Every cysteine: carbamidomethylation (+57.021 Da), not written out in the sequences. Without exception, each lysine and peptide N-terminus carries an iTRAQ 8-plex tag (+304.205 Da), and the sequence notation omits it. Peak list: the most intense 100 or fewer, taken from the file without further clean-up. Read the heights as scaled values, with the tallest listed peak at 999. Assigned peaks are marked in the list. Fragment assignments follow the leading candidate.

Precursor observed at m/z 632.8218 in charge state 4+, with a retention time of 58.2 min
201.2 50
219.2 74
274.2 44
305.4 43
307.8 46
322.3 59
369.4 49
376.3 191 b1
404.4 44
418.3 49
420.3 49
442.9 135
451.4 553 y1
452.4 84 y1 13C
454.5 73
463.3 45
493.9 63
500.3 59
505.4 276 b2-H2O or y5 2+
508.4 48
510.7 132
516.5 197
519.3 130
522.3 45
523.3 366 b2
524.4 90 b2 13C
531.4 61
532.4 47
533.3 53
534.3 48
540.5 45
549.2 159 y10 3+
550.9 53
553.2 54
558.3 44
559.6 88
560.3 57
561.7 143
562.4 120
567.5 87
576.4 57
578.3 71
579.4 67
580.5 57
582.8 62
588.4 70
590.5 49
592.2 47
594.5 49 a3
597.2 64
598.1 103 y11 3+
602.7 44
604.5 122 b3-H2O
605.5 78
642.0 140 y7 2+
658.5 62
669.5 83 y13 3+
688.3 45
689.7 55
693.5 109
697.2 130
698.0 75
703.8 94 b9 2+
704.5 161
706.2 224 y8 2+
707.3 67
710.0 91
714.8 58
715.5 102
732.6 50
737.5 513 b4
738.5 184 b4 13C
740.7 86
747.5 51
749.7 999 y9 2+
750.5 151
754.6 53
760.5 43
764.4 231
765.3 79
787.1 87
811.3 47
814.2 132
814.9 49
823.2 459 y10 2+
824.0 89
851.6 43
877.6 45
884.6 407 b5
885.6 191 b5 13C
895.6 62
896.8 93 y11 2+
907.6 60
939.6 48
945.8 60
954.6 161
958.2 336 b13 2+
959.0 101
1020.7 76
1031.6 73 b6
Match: AFVDFFSQCLHEEYK
Estimated probability: 99%
Formula: C103[13C]14H170N26[15N]2O32S
Bonds covered: 10 of 14
From protein: Very-long-chain 3-oxoacyl-CoA reductase (Hsd17b12, Q6P7R8)
Measured neutral mass: 2527.258 Da
Residues whose order the peaks leave open: V3-D4, L10-E13

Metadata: The sample derives from Rattus rattus. Sample conditions: material: INS-1E insulinoma cells; strain: INS-1E. The enzyme used for digestion was trypsin. Setup: LTQ Orbitrap Velos, CID. Expect fragment mass errors of up to 0.5 m/z.